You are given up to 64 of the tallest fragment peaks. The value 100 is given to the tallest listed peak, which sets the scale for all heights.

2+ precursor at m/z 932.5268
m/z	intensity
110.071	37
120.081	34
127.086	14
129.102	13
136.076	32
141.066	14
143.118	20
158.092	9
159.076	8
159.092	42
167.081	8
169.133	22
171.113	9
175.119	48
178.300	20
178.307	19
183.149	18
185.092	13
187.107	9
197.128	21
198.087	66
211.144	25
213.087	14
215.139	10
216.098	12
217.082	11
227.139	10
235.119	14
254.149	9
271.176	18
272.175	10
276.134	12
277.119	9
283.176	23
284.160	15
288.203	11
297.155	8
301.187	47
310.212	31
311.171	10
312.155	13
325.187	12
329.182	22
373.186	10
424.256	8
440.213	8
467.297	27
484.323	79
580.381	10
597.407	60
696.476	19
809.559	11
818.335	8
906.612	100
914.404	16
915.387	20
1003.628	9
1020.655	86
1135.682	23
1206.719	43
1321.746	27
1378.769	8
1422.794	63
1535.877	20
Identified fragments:
175.119: y1
288.203: y2
484.323: y4
597.407: y5
696.476: y6
809.559: y7
906.612: y8
1020.655: y9
1135.682: y10
1206.719: y11
1321.746: y12
1422.794: y13
1535.877: y14
159.076: b2
216.098: b3
329.182: b4
158.092: y1-NH3
271.176: y2-NH3
467.297: y4-NH3
580.381: y5-NH3
1003.628: y9-NH3
141.066: b2-H2O
198.087: b3-H2O
311.171: b4-H2O
424.256: b5-H2O
301.187: a4
143.118: GL-CO internal
169.133: PV-CO internal
171.113: GL internal
183.149: PL-CO internal
197.128: PV internal
211.144: PL internal
215.139: IT internal
217.082: TD internal
310.212: PLV internal
325.187: NPL internal
440.213: DNPL internal
Sequences that fit:
1. GTGLITDADNPLVLPVLR (99%)
Mass error: -4.0 ppm
Matched intensity: 70%
Backbone bonds with an ion: 15 of 17
Protein's organism: Scylla paramamosain

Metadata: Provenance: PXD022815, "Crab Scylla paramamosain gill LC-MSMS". The sample was prepared from Scylla paramamosain. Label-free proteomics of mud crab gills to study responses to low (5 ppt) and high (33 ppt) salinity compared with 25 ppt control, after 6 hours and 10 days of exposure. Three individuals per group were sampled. Enzyme used for proteolysis: trypsin. The measurements used Orbitrap Fusion Lumos as the mass spectrometer and HCD for fragmentation.